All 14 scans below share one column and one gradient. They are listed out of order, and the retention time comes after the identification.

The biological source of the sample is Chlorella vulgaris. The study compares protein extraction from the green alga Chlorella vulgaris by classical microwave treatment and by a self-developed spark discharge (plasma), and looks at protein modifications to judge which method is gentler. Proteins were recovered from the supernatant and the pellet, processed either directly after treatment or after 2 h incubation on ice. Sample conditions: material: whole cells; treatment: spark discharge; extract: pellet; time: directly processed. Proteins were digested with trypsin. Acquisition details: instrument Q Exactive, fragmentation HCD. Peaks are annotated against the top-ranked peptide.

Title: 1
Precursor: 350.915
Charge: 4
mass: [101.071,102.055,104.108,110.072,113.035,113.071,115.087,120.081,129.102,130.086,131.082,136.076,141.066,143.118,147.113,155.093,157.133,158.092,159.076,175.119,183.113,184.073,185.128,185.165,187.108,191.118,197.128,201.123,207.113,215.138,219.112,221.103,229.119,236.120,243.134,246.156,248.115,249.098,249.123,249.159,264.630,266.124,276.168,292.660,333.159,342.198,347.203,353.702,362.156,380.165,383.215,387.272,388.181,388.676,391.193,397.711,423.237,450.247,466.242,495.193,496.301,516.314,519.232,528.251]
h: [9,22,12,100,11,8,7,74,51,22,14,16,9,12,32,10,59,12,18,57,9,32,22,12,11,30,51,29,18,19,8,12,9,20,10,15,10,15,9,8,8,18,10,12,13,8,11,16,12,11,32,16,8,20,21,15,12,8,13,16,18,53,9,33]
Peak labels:
mz,ion
175.119,y1+
391.193,y3+
528.251,y4+
264.630,y4++
333.159,y5++
266.124,b2+
380.165,b3+
495.193,b4+
158.092,y1-NH3+
388.181,y6-H2O++
388.676,y6-NH3++
248.115,b2-H2O+
249.098,b2-NH3+
362.156,b3-H2O+
101.071,imm Q
102.055,imm E
110.072,imm H
Best hit: HQNDLQHHSER 0.99
Retention time: 43.4 min

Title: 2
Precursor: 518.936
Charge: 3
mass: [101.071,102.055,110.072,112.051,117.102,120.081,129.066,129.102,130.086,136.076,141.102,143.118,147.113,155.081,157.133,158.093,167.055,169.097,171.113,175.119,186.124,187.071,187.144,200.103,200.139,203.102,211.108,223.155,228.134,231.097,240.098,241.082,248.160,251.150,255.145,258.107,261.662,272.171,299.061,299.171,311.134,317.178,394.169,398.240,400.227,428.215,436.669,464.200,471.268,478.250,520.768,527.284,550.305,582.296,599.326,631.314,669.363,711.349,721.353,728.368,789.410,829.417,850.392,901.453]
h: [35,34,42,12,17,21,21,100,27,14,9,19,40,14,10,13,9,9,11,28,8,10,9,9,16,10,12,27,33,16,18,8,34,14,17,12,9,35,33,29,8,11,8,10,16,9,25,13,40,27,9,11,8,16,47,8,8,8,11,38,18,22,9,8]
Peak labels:
mz,ion
175.119,y1+
272.171,y2+
400.227,y3+
471.268,y4+
599.326,y5+
728.368,y6+
829.417,y7+
228.134,b2+
299.171,b3+
398.240,b4+
527.284,b5+
158.093,y1-NH3+
255.145,y2-NH3+
582.296,y5-NH3+
711.349,y6-NH3+
211.108,b2-NH3+
200.139,a2+
428.215,QAVE internal
101.071,imm Q
102.055,imm E
Best hit: VQAVEQATEQAQPR 0.99
Retention time: 39.2 min

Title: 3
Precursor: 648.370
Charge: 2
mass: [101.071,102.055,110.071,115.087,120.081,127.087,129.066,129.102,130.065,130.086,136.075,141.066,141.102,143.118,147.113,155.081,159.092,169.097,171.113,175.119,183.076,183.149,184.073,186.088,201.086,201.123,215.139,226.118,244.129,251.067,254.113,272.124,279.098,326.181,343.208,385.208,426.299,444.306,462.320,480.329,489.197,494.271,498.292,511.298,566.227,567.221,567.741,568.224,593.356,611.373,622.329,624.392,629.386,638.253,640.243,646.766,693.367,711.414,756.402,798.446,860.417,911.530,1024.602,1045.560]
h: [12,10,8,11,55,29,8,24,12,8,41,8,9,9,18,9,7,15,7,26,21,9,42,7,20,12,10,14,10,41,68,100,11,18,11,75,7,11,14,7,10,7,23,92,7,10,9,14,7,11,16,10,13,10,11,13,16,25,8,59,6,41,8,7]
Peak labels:
mz,ion
175.119,y1+
343.208,y3+
511.298,y5+
711.414,y7+
798.446,y8+
911.530,y9+
201.086,b2+
272.124,b3+
385.208,b4+
498.292,b5+
326.181,y3-NH3+
494.271,y5-NH3+
183.076,b2-H2O+
254.113,b3-H2O+
244.129,a3+
141.102,PA-CO internal
169.097,PA internal
201.123,LS internal
Best hit: [Acetyl]-ASALLSSIPAPAR 0.99
Retention time: 119.0 min

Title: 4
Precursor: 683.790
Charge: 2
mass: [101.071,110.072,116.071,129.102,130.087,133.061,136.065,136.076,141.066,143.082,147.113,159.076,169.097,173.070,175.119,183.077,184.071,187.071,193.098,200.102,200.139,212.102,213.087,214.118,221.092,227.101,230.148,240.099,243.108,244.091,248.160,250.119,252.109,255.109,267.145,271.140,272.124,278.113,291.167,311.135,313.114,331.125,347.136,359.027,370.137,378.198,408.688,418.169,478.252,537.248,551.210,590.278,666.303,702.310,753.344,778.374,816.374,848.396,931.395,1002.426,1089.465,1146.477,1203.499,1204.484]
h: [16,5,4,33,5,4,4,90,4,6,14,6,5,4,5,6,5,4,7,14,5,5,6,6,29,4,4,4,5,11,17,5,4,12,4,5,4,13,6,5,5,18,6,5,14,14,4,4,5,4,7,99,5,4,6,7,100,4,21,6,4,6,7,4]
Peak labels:
mz,ion
147.113,y1+
291.167,y3+
378.198,y4+
590.278,y6+
816.374,y8+
408.688,y8++
931.395,y9+
1002.426,y10+
1089.465,y11+
1146.477,y12+
1203.499,y13+
221.092,b2+
278.113,b3+
551.210,b6+
129.102,y1-H2O+
130.087,y1-NH3+
347.136,b4-H2O+
418.169,b5-H2O+
193.098,a2+
250.119,a3+
141.066,SA-H2O internal
159.076,SA internal
187.071,AD internal
213.087,DP internal
227.101,PE internal
331.125,GSAD internal
136.076,imm Y
Best hit: YGGSADPEPDSSGK 0.99
Retention time: 22.2 min

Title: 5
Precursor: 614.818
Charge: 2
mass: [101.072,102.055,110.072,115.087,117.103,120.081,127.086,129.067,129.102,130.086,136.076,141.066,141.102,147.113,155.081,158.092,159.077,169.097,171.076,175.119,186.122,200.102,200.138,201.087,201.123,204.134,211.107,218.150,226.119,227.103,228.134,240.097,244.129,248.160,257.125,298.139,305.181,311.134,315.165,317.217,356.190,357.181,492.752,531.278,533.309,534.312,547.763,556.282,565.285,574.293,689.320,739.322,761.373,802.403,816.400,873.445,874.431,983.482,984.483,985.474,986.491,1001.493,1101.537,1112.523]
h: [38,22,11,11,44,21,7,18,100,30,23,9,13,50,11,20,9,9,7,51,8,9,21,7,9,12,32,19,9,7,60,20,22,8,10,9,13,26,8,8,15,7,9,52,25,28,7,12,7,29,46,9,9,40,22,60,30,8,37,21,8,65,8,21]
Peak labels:
mz,ion
175.119,y1+
574.293,y5+
689.320,y6+
802.403,y7+
873.445,y8+
1001.493,y9+
565.285,y10++
228.134,b2+
356.190,b3+
983.482,b9+
158.092,y1-NH3+
556.282,y5-H2O+
984.483,y9-NH3+
1112.523,y10-NH3+
211.107,b2-NH3+
200.138,a2+
101.072,imm Q
102.055,imm E
Best hit: VQQALDEAQAR 0.99
Retention time: 28.3 min

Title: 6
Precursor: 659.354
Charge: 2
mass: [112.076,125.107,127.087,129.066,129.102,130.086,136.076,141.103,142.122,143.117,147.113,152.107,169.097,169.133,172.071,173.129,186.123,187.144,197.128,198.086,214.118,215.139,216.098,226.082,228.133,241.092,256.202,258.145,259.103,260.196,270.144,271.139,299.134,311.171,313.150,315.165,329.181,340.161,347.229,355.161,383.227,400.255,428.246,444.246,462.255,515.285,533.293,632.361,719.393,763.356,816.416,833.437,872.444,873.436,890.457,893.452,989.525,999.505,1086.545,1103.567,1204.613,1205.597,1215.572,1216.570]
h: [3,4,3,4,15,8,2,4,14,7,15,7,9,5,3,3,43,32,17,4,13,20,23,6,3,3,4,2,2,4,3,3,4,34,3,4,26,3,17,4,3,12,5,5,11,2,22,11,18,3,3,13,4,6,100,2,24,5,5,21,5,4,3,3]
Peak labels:
mz,ion
147.113,y1+
260.196,y2+
347.229,y3+
462.255,y4+
533.293,y5+
632.361,y6+
719.393,y7+
833.437,y8+
890.457,y9+
989.525,y10+
1103.567,y11+
1204.613,y12+
215.139,b2+
329.181,b3+
428.246,b4+
129.102,y1-H2O+
130.086,y1-NH3+
444.246,y4-H2O+
515.285,y5-H2O+
816.416,y8-NH3+
872.444,y9-H2O+
873.436,y9-NH3+
1086.545,y11-NH3+
197.128,b2-H2O+
311.171,b3-H2O+
187.144,a2+
400.255,a4+
172.071,GN internal
186.123,NV-CO internal
198.086,TN-H2O internal
214.118,NV internal
216.098,TN internal
241.092,GNS-H2O internal
258.145,SVA internal
259.103,GNS internal
271.139,NVG internal
315.165,TNV internal
Best hit: LTNVGNSVADSIK 0.99
Retention time: 56.9 min

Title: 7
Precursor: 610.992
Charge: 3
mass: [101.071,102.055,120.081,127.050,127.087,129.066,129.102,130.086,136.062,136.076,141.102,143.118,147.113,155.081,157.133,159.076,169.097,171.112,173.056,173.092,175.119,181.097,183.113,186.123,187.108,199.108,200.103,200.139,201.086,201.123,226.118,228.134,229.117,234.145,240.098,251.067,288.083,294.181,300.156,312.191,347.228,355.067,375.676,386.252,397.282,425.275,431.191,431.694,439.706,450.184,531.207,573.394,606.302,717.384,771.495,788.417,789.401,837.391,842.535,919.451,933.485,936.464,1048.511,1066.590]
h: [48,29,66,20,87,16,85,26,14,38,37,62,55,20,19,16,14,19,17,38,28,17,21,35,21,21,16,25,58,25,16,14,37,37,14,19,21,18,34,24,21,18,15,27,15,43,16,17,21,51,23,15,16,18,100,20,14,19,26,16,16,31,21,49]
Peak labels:
mz,ion
147.113,y1+
234.145,y2+
347.228,y3+
573.394,y5+
771.495,y7+
386.252,y7++
842.535,y8+
229.117,b2+
431.191,b7++
129.102,y1-H2O+
130.086,y1-NH3+
201.123,a2+
294.181,PTL-H2O internal
312.191,PTL internal
425.275,PTLL internal
101.071,imm Q
431.694,b7++ isotope
Best hit: LDKDNM[Oxidation]QQAPTLLISK 0.99
Retention time: 69.9 min

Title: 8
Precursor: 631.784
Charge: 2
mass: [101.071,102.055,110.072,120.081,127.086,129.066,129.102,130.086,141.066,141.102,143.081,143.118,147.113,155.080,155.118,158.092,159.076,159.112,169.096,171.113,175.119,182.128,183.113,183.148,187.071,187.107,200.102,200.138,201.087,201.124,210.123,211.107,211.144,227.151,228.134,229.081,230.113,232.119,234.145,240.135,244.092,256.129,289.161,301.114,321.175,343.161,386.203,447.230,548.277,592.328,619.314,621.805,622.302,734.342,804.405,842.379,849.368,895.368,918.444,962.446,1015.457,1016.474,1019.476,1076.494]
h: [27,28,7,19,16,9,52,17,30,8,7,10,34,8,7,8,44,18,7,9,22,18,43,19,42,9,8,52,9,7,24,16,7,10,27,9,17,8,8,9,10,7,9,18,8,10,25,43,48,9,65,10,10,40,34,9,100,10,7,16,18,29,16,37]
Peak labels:
mz,ion
175.119,y1+
289.161,y2+
447.230,y4+
548.277,y5+
619.314,y6+
734.342,y7+
849.368,y8+
962.446,y9+
1019.476,y10+
1076.494,y11+
187.071,b2+
244.092,b3+
301.114,b4+
158.092,y1-NH3+
159.076,a2+
228.134,GGL internal
230.113,ATG internal
343.161,GGLD internal
102.055,imm E
Best hit: GEGGLDDATGTNR 0.99
Retention time: 29.3 min

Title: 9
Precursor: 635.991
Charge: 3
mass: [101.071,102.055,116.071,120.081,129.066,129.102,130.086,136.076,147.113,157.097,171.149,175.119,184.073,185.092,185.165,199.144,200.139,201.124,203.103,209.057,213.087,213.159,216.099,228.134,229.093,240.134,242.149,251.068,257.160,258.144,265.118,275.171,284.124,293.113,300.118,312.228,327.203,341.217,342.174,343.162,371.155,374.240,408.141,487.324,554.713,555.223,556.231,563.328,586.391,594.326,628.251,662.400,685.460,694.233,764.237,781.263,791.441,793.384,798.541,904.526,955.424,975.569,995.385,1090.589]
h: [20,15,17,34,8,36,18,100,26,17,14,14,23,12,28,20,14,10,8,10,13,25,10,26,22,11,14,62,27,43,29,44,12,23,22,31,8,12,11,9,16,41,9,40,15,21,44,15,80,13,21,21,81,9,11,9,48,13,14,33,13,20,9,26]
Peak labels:
mz,ion
147.113,y1+
275.171,y2+
374.240,y3+
487.324,y4+
586.391,y5+
685.460,y6+
798.541,y7+
293.113,b2+
408.141,b3+
694.233,b6+
781.263,b7+
129.102,y1-H2O+
130.086,y1-NH3+
257.160,y2-H2O+
258.144,y2-NH3+
764.237,b7-NH3+
265.118,a2+
312.228,LVV internal
327.203,NLV internal
341.217,LVQ internal
342.174,NNL internal
101.071,imm Q
102.055,imm E
136.076,imm Y
Best hit: YEDNGDSVNNLVVLVQK 0.99
Retention time: 107.0 min

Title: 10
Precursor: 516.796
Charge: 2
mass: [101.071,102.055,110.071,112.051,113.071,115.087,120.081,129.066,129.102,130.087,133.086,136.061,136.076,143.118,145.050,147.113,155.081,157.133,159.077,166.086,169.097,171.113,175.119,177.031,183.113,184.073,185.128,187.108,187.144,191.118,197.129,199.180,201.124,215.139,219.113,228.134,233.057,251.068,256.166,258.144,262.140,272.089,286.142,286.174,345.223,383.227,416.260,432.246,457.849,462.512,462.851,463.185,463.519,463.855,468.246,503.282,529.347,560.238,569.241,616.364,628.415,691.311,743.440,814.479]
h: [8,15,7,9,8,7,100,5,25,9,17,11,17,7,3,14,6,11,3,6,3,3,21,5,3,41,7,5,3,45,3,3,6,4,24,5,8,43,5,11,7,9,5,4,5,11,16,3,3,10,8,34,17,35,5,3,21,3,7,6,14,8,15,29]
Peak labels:
mz,ion
175.119,y1+
345.223,y3+
416.260,y4+
529.347,y5+
628.415,y6+
743.440,y7+
814.479,y8+
219.113,b2+
191.118,a2+
256.166,LAA internal
286.142,ADV internal
120.081,imm F
Best hit: AFADVLAAVR 0.99
Retention time: 99.5 min

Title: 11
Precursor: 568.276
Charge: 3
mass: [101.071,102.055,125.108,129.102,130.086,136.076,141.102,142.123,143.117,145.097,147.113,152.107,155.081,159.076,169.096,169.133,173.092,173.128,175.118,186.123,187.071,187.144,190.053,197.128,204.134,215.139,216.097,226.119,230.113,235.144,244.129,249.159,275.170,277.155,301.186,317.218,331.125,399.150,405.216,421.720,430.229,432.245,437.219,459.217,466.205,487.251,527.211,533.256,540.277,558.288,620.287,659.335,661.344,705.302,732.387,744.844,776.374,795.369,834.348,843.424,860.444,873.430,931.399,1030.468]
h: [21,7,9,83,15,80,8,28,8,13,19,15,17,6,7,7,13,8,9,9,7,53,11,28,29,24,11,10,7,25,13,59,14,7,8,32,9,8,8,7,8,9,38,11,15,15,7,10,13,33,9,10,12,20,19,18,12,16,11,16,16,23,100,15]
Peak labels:
mz,ion
147.113,y1+
204.134,y2+
275.170,y3+
533.256,y5+
705.302,y7+
834.348,y8+
931.399,y9+
466.205,y9++
1030.468,y10+
744.844,y15++
795.369,y16++
215.139,b2+
430.229,b5+
129.102,y1-H2O+
130.086,y1-NH3+
186.123,y2-H2O+
197.128,b2-H2O+
187.144,a2+
216.097,AGS internal
230.113,TAG internal
331.125,AGSD internal
399.150,PEGD internal
102.055,imm E
Best hit: LTAGSDKVPEGDEEAGK 0.99
Retention time: 34.5 min

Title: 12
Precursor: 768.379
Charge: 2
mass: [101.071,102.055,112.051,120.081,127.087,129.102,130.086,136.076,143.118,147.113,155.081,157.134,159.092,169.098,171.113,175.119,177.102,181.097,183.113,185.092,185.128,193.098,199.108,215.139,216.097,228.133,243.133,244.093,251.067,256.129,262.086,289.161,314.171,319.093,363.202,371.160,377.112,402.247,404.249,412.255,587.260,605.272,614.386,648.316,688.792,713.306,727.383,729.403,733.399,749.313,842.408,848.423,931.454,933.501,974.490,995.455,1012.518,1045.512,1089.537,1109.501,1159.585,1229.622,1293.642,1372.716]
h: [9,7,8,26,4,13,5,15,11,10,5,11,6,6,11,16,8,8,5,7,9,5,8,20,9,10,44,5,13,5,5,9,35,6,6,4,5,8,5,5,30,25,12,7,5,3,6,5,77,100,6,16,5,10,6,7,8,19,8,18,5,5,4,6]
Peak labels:
mz,ion
175.119,y1+
289.161,y2+
402.247,y3+
733.399,y6+
848.423,y7+
995.455,y8+
1109.501,y9+
1293.642,y11+
243.133,b2+
314.171,b3+
1045.512,y9-CH4SO+
1229.622,y11-CH4SO+
215.139,a2+
377.112,NM[Oxidation]D internal
102.055,imm E
120.081,imm F
Best hit: LEALNM[Oxidation]DPSFLNR 0.99
Retention time: 86.9 min

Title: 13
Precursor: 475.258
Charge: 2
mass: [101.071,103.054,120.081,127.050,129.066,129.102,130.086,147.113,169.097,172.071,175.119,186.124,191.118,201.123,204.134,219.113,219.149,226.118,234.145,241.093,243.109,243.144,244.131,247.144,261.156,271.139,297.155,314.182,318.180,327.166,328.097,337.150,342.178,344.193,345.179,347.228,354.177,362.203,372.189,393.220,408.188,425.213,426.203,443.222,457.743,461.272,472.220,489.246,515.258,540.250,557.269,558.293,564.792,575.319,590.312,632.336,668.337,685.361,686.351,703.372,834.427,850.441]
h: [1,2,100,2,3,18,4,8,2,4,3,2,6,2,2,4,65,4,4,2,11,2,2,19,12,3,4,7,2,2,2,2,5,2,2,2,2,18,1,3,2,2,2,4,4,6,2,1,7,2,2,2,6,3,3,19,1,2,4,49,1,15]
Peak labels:
mz,ion
147.113,y1+
261.156,y2+
362.203,y3+
461.272,y4+
575.319,y5+
632.336,y6+
703.372,y7+
850.441,y8+
247.144,b2+
318.180,b3+
489.246,b5+
129.102,y1-H2O+
130.086,y1-NH3+
243.144,y2-H2O+
244.131,y2-NH3+
344.193,y3-H2O+
345.179,y3-NH3+
558.293,y5-NH3+
685.361,y7-H2O+
686.351,y7-NH3+
472.220,b5-NH3+
219.149,a2+
101.071,AG-CO internal
129.066,AG internal
172.071,GN internal
191.118,FA-CO internal
201.123,VT internal
219.113,FA internal
243.109,AGN internal
271.139,GNV internal
342.178,AGNV internal
372.189,GNVT internal
120.081,imm F
Best hit: VFAGNVTNK 0.99
Retention time: 23.3 min

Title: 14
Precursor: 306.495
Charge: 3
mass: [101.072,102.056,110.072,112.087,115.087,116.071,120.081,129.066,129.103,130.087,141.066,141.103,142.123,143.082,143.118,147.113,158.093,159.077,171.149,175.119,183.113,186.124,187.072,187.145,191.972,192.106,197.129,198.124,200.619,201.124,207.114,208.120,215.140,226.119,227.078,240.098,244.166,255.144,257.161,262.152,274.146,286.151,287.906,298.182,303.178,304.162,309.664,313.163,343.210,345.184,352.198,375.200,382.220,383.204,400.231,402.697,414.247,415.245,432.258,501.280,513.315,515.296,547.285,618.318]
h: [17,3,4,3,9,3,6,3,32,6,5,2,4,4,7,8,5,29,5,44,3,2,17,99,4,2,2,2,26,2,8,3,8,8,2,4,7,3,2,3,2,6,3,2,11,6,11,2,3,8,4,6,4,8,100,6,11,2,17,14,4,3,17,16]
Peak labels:
mz,ion
175.119,y1+
304.162,y2+
432.258,y3+
547.285,y4+
274.146,y4++
618.318,y5+
309.664,y5++
345.184,y6++
402.697,y7++
158.093,y1-NH3+
286.151,y2-H2O+
414.247,y3-H2O+
208.120,y3-NH3++
201.124,a2+
102.056,imm E
112.087,imm R-NH3
Best hit: LDAADKER 0.99
Retention time: 8.9 min